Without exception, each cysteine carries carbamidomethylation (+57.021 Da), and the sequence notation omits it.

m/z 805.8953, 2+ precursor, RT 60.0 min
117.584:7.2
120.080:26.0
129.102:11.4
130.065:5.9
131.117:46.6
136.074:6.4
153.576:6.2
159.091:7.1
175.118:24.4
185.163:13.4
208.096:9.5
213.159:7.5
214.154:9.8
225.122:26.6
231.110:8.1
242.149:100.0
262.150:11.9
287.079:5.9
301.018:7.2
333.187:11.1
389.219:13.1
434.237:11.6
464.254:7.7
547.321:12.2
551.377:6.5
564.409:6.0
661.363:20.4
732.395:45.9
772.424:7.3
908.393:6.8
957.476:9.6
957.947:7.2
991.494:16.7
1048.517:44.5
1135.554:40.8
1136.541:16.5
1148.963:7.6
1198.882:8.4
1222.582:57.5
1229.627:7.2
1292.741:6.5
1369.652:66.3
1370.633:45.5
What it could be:
1) IQFSSGCVANLTASR, 99%
Modified residues: only the fixed ones
Theoretical neutral mass: 1609.7882 Da
Precursor mass error: -7.6 ppm
Cleavages seen: 12 of 14
Protein match: Putative Oxidoreductase, Gfo/Idh/MocA family (NITMOv2_3534, A0A0K2GG66)
Protein positions: 200-214
Protein's organism: Nitrospira moscoviensis
Measured neutral mass: 1609.776 Da
Order not shown by the fragments: I1-Q2, C7-V8
Assigned peaks: 120.080 is Imm-F, 175.118 is y1, 214.154 is a2, 225.122 is b2-NH3, 242.149 is b2, 262.150 is y2, 333.187 is y3, 389.219 is b3, 434.237 is y4, 547.321 is y5, 661.363 is y6, 732.395 is y7, 991.494 is y9, 1048.517 is y10, 1135.554 is y11, 1222.582 is y12, 1369.652 is y13

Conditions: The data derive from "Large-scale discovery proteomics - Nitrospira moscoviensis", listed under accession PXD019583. Organism of origin: Nitrospira moscoviensis. Conditions of this sample: run type: fraction series; strain: M-1; genome: NZ_CP011801.1; material: cells; medium: NOB mineral salts medium with nitrite; setting: membrane bioreactor, steady state; extract: soluble protein fraction, high pH reversed-phase fractionated; fraction: high pH fraction 6. Proteolysis: trypsin. Data were collected on Q Exactive.